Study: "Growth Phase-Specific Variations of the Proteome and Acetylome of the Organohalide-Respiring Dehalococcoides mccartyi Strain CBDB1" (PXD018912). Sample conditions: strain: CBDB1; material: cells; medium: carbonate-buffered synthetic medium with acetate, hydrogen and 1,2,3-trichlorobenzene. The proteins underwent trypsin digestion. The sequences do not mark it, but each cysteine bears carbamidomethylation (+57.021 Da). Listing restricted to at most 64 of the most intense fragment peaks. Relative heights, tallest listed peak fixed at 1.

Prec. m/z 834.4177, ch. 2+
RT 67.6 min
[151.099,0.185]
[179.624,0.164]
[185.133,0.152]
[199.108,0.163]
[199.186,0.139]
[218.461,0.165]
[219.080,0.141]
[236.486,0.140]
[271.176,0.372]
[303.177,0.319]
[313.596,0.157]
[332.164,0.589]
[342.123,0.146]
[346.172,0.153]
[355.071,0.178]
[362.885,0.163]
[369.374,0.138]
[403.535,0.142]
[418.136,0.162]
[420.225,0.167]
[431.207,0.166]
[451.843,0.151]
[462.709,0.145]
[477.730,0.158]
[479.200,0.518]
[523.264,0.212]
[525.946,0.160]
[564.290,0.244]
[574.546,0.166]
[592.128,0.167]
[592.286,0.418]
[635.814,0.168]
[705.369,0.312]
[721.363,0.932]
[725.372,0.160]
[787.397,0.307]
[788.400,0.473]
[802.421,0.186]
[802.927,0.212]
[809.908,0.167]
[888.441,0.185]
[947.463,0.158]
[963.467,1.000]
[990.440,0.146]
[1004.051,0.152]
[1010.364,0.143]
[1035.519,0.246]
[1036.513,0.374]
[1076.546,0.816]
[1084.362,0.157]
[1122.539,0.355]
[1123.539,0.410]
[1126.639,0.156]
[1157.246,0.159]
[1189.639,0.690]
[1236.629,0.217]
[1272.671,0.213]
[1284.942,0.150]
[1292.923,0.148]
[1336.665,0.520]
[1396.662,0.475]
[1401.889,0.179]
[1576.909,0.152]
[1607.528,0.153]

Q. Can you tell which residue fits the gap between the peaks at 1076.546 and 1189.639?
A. The residue mass of leucine or isoleucine (L/I) is 113.084, which matches the gap of 113.093.

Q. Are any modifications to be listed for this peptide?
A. Yes (oxidation on M1 and oxidation on M4).

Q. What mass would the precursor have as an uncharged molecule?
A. 1666.821 Da; that is (m/z − 1.00728) times 2.

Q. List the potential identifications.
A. M(ox)ALM(ox)ILQNPTGYGAR 0.99

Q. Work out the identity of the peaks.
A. 199.108 is internal PT | 219.080 is b2 | 303.177 is y3 | 332.164 is b3 | 479.200 is b4 | 523.264 is y5 | 564.290 is a5 | 592.286 is b5 | 705.369 is b6 | 721.363 is y7 | 725.372 is y13++ | 802.421 is precursor-CH4SO++ | 802.927 is precursor-CH4SO++ isotope | 947.463 is b8 | 963.467 is y9 | 1076.546 is y10 | 1189.639 is y11 | 1272.671 is y12-CH4SO | 1336.665 is y12

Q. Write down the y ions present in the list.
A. y3, y5, y7, y9, y10, y11, y12 and y13.

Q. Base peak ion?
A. The ion at m/z 963.467 is y9, corresponding to the last 9 residues (QNPTGYGAR), charge 1+.

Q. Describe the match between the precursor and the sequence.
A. Error +2.2 ppm vs. calculated m/z 834.4158.